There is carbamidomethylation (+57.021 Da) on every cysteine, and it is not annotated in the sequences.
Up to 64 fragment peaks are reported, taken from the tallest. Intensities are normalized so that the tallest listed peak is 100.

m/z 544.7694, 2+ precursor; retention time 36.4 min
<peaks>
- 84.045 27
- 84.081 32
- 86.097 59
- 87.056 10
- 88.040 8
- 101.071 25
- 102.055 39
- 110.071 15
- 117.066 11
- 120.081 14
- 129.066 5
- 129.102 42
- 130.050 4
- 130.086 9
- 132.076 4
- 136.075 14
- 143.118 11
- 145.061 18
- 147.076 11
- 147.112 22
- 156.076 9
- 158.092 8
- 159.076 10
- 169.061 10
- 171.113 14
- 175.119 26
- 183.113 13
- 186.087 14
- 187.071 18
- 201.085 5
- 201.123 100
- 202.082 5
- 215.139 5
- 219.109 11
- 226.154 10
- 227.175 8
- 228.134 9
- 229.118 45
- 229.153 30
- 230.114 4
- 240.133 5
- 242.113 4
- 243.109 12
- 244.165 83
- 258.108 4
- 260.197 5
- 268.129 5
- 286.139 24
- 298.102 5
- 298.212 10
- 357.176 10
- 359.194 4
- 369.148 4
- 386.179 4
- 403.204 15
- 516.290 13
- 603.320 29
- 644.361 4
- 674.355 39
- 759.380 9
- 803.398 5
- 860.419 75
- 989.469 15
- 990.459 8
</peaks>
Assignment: VEGEASINNR (confidence 0.99)
Mods: none
Chemical formula: C43H73N15O18
Theoretical neutral mass: 1087.5258 Da
Error: -1.4 ppm
Cleavages seen: 8 of 9
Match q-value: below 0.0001
Organism: Danio rerio
Order not shown by the fragments: none
Assigned peaks:
175.12: y1
403.20: y3
516.29: y4
603.32: y5
674.36: y6
803.40: y7
860.42: y8
989.47: y9
229.12: b2
286.14: b3
158.09: y1-17
386.18: y3-17
268.13: b3-18
201.12: a2
159.08: int. AS
169.06: int. EG-18
187.07: int. EG
201.09: int. EA
228.13: int. IN
258.11: int. GEA
84.05: immonium E-18
86.10: immonium L/I
87.06: immonium N
102.06: immonium E

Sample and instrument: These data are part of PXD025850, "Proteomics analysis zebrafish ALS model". Species of origin: Danio rerio. Conditions of this sample: material: whole larvae; time: 6 days post fertilization. The proteins underwent trypsin digestion. Mass spectrometer: Q Exactive.